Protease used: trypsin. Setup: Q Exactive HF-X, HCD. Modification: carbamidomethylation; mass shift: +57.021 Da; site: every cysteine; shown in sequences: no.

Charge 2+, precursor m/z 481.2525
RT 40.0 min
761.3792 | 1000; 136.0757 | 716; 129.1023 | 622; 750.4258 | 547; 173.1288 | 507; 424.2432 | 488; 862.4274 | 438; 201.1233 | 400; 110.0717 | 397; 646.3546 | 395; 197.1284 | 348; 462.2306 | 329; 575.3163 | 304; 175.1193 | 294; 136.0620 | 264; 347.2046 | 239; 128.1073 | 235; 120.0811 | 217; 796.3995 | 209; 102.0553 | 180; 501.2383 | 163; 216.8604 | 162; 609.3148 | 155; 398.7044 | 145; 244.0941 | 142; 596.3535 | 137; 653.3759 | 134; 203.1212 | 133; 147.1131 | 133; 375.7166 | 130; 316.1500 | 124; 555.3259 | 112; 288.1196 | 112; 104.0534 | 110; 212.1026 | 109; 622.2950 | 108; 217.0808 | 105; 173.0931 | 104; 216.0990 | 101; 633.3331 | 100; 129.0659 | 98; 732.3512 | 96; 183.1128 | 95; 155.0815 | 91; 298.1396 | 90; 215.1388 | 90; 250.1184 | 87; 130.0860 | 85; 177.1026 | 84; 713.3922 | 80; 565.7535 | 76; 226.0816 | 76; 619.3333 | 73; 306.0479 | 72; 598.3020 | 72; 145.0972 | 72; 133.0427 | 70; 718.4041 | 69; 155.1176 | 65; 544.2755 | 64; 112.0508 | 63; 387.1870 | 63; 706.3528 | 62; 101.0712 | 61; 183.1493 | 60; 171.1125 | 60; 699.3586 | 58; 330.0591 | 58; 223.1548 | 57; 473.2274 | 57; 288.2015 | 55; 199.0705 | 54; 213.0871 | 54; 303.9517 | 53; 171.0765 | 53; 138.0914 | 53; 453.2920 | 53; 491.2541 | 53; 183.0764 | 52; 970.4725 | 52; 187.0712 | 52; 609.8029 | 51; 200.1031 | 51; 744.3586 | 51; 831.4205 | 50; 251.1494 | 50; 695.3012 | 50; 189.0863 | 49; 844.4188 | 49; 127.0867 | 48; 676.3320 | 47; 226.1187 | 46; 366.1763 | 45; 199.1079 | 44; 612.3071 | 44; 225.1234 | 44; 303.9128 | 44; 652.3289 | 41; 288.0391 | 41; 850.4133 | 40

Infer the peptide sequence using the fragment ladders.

The neutral mass calculated from the precursor m/z 481.2525 and charge 2+ is 960.490 Da.

Reading from the C-terminal end, the y series starts at water plus a proton (19.018):
y1 175.1193: +156.1015 = R
y3 347.2046: +172.0853 = a gap (could be A + T, in either order)
y4 462.2306: +115.0260 = maybe D
y5 575.3163: +113.0857 = L/I
y6 646.3546: +71.0383 = A
y7 761.3792: +115.0246 = D
y8 862.4274: +101.0482 = T
End of the y ladder to MH+: 99.07 = V

Beginning at a proton (1.007), read the b ions from the N-terminus:
b2 201.1233: +200.1160 = a gap (could be L/I + S, or T + V, in either order)
b3 316.1500: +115.0267 = D
b4 387.1870: +71.0370 = A

That gives VTDAL{115.0260}{172.0853}R; these steps do not settle the rest. Read L as L or I.

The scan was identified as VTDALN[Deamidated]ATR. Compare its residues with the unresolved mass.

Gap 115.0260 -> N[Deamidated] (115.027)
Gap 172.0853 -> AT (172.085)
Calculated mass 960.488 Da; observed 960.490 Da.

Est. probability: 99%
Identified fragments: 173.1288 a2 | 175.1193 y1 | 183.1128 b2-H2O | 201.1233 b2 | 288.1196 int. TDA | 298.1396 b3-H2O | 316.1500 b3 | 347.2046 y3 | 387.1870 b4 | 462.2306 y4 | 575.3163 y5 | 646.3546 y6 | 744.3586 y7-NH3 | 761.3792 y7 | 844.4188 y8-H2O | 862.4274 y8